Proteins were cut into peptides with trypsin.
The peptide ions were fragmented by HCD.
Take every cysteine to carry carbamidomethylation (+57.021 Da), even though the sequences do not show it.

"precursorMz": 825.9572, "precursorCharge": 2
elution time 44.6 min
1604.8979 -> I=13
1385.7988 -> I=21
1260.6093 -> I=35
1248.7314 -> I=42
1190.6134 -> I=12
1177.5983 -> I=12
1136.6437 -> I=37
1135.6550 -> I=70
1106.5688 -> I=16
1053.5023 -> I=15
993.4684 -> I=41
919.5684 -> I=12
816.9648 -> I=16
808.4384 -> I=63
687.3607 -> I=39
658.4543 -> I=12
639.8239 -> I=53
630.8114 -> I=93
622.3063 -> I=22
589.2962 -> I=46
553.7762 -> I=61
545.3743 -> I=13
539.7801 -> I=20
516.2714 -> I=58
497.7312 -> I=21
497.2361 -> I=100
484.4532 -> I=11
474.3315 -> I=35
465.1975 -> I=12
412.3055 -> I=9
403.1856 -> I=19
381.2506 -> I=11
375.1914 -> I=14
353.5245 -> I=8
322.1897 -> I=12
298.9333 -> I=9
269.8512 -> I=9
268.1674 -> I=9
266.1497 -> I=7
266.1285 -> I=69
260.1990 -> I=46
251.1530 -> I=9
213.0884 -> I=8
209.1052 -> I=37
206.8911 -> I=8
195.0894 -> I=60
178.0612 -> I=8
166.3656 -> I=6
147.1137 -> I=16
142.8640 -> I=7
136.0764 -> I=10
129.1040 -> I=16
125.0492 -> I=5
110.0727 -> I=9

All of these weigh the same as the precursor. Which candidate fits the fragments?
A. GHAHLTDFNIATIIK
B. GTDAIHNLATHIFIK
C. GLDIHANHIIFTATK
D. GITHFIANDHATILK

Option A.

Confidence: 99%
Fragment assignments: imm(H) = 110.0727, y1-18 = 129.1040, y1 = 147.1137, b2 = 195.0894, HA internal = 209.1052, HL internal = 251.1530, y2 = 260.1990, b3 = 266.1285, AHL internal = 322.1897, a4 = 375.1914, b4 = 403.1856, y4 = 474.3315, b9^2 = 497.2361, b5 = 516.2714, y5 = 545.3743, b10^2 = 553.7762, b11^2 = 589.2962, b12-18^2 = 630.8114, b12^2 = 639.8239, y6 = 658.4543, b13-18^2 = 687.3607, parent-18^2 = 816.9648, y8 = 919.5684, b9 = 993.4684, y10 = 1135.6550, b11 = 1177.5983, y11 = 1248.7314, b12-18 = 1260.6093, y12 = 1385.7988